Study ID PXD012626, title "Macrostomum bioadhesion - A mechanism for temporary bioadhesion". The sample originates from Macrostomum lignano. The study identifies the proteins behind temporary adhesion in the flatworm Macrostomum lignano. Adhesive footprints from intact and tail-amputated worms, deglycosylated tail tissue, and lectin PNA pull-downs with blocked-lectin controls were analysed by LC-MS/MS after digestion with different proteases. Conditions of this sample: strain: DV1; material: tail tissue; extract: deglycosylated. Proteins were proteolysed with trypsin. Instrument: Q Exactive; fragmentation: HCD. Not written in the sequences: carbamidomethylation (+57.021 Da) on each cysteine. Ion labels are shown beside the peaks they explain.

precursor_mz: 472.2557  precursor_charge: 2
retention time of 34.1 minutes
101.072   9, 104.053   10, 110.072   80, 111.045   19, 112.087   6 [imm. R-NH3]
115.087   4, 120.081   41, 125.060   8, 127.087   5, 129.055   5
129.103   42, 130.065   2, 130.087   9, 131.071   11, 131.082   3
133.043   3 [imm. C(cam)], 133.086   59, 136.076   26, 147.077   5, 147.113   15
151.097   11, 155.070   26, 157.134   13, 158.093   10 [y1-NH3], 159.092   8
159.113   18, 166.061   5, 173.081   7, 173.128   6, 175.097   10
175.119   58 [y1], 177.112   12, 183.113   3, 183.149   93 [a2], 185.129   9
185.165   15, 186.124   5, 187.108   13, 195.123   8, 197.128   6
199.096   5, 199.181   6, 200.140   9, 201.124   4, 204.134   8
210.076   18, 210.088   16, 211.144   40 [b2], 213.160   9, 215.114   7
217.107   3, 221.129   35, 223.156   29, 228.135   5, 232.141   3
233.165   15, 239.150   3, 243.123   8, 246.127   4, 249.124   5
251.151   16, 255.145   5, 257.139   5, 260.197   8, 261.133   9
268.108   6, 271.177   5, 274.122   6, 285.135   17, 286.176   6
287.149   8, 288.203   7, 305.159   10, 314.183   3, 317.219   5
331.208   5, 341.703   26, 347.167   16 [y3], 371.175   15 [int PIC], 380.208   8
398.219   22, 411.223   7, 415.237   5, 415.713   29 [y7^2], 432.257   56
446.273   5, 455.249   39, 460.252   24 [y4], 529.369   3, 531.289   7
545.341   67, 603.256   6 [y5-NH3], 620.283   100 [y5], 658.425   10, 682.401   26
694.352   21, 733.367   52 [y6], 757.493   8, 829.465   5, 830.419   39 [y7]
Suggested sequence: IPICIGDR
Match confidence: very strong
Lower-ranked matches: none
Mods: only the fixed ones
Elemental formula: C40H70N12O12S
Theoretical neutral mass: 942.4957 Da
Error: +1.2 ppm
Matched intensity: 30%
Neutral mass: 942.497 Da
Stretches of unproven order: G6-D7